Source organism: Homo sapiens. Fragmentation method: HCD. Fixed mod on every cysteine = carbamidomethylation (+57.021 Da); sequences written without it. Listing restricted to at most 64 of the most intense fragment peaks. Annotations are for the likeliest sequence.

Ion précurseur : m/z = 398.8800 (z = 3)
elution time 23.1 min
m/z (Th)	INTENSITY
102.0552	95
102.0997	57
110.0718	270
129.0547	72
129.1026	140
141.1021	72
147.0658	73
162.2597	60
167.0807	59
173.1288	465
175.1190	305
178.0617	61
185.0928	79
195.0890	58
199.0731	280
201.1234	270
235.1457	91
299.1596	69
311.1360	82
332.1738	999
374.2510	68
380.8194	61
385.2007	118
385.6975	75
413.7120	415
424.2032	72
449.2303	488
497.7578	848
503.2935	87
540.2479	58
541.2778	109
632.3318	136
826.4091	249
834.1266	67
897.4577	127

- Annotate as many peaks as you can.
  175.1190 -> y_1 +R, 374.2510 -> y_3 +AK, 503.2935 -> y_4 +E, 632.3318 -> y_5 +E, 385.2007 -> y_6²⁺ +H, 826.4091 -> y_7 +G, 413.7120 -> y_7²⁺, 897.4577 -> y_8 +A, 449.2303 -> y_8²⁺, 497.7578 -> y_9²⁺ +P, 332.1738 -> y_9³⁺, 541.2778 -> y_10²⁺ +S, 201.1234 -> b_2 +LS, 173.1288 -> a_2, 167.0807 -> internal SP-H2O, 185.0928 -> internal SP, 195.0890 -> internal GH, 102.0552 -> imm. E, 110.0718 -> imm. H

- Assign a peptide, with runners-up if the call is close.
  LSPAGHEEAKR [0.99]